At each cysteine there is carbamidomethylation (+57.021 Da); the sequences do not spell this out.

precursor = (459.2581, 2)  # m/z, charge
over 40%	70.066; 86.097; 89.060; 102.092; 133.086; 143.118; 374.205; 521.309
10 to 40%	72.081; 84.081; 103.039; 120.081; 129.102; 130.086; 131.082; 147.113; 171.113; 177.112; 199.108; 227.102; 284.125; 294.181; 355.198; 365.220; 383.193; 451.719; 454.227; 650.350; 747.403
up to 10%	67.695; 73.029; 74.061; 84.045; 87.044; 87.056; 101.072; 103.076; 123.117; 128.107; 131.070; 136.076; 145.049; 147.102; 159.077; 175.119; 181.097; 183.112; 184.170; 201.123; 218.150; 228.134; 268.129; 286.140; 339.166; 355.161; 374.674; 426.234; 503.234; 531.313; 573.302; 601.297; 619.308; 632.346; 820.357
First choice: GLPEGVAFK [near certain]
Modified residues: none | Precursor mass error: -0.2 ppm | Share of listed intensity explained: 61% | Bond coverage: 7 of 8 | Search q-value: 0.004 | From protein: General transcription factor II-I (GTF2I, P78347) | Order not shown by the fragments: G1-L2
Peak labels: 70.066 imm P; 72.081 imm V; 84.045 imm E-H2O; 84.081 imm K-NH3; 86.097 imm L/I; 120.081 imm F; 129.102 y1-H2O; 130.086 y1-NH3; 143.118 a2; 147.113 y1; 171.113 b2; 199.108 internal PE-CO; 227.102 internal PE; 228.134 internal GVA; 268.129 internal EGV-H2O; 284.125 internal PEG; 286.140 internal EGV; 294.181 y2; 365.220 y3; 374.205 y7++; 383.193 internal PEGV; 426.234 a5; 454.227 b5; 521.309 y5; 601.297 internal PEGVAF; 632.346 y6-H2O; 650.350 y6; 747.403 y7

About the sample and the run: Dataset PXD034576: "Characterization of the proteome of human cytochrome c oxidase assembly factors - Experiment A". The sample is from Homo sapiens. Experimental condition: strain: HEK293T; material: cultured kidney cells. The digestion used trypsin. The spectra were recorded on LTQ Orbitrap.